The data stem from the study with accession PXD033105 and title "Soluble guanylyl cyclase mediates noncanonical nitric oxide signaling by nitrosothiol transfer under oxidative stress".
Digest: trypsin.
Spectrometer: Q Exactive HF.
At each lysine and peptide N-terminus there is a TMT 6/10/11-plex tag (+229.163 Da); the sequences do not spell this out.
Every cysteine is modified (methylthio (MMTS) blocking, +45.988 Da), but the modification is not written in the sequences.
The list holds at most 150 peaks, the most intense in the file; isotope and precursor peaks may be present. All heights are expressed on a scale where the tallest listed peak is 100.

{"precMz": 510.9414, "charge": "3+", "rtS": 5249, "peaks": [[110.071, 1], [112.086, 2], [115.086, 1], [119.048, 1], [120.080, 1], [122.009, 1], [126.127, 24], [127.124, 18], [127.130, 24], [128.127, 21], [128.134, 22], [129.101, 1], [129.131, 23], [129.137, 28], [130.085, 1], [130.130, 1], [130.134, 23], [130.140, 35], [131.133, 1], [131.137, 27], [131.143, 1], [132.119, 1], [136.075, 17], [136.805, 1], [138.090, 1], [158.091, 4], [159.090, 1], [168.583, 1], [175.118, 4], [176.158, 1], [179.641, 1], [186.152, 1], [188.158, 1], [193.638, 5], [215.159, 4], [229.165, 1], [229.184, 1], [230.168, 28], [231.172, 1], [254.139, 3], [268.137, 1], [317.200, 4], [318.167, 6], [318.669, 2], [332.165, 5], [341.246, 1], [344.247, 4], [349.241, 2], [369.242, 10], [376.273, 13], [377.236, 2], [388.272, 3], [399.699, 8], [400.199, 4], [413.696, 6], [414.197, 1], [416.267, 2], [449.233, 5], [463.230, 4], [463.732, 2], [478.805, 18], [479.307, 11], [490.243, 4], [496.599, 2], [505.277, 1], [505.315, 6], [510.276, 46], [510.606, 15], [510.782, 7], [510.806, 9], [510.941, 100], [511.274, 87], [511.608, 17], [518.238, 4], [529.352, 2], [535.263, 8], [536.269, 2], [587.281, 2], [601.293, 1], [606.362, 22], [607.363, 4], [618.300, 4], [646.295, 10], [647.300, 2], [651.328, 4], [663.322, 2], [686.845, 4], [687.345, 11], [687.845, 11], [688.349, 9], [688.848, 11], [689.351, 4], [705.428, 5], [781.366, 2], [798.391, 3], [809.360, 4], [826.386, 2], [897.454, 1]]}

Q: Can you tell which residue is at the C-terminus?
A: K, lysine.

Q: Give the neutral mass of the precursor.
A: The neutral mass is 1529.802 Da, from (m/z − 1.00728) × 3.

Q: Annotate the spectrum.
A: 112.086 is immonium R-NH3 | 126.127 is tag reporter | 127.124 is tag reporter | 127.130 is tag reporter | 128.127 is tag reporter | 128.134 is tag reporter | 129.131 is tag reporter | 129.137 is tag reporter | 130.130 is tag reporter | 130.134 is tag reporter | 130.140 is tag reporter | 131.133 is tag reporter | 131.137 is tag reporter | 131.143 is tag reporter | 136.075 is immonium Y | 193.638 is b1++ | 230.168 is cleaved tag | 231.172 is cleaved tag iso1 | 268.137 is b2++ | 332.165 is b3++ | 376.273 is y1 | 413.696 is b4++ | 414.197 is b4++ iso1 | 463.230 is b5++ | 463.732 is b5++ iso1 | 505.315 is y2 | 510.941 is p+++ | 511.274 is p+++ iso1 | 511.608 is p+++ iso2 | 518.238 is b2-NH3 | 535.263 is b2 | 536.269 is b2 iso1 | 606.362 is y3 | 607.363 is y3 iso1 | 646.295 is b3-NH3 | 647.300 is b3-NH3 iso1 | 663.322 is b3 | 705.428 is y4 | 798.391 is a4 | 809.360 is b4-NH3 | 826.386 is b4

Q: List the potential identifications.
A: RCQYVTEK - 0.99

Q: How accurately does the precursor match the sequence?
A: The m/z calculates to 510.9439, so the error is -5.0 ppm.

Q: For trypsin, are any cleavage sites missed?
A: Uncut after R1; total 1.

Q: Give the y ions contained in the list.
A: y1, y2, y3 and y4.